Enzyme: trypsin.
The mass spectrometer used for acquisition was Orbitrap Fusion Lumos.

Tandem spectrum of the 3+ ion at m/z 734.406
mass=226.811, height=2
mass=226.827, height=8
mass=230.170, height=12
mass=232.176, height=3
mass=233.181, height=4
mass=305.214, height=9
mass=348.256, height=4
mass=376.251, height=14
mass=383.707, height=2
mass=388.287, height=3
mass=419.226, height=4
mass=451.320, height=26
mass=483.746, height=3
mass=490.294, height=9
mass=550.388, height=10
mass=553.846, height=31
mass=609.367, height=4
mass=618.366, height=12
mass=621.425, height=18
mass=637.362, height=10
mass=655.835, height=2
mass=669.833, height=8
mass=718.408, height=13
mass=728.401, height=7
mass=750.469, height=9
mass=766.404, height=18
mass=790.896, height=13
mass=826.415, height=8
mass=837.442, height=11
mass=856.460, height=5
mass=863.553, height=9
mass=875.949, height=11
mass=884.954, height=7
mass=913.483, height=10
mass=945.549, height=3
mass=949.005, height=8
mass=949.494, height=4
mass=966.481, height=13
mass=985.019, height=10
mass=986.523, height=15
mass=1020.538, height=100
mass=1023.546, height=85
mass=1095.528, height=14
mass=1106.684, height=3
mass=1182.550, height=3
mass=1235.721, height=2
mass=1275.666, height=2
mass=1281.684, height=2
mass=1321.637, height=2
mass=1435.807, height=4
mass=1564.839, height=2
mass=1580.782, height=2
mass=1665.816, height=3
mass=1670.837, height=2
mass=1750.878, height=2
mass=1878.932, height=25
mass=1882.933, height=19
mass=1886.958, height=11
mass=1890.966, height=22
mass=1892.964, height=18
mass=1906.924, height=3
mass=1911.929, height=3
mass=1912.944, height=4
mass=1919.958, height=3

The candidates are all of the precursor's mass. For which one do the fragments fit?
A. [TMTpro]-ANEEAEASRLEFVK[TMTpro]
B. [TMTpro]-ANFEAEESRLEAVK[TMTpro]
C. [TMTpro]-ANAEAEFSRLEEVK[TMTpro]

B. Matched ions (b and y): 9 for A, 28 for B and 9 for C.

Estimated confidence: confident, 99%
Assignments:
mz,ion
305.214,intact tag
348.256,a1
376.251,b1
451.320,y1
490.294,b2
550.388,y2
553.846,y7^2
609.367,a3
618.366,y8^2
621.425,y3
637.362,b3
669.833,b9^2
718.408,y10^2
728.401,precursor-H2O^3
750.469,y4
766.404,b4
790.896,b11^2
826.415,b12^2
837.442,b5
856.460,y12^2
863.553,y5
875.949,b13^2
913.483,y13^2
966.481,b6
1095.528,b7
1106.684,y7
1182.550,b8
1235.721,y8
1321.637,b9-NH3
1435.807,y10
1564.839,y11
1580.782,b11
1750.878,b13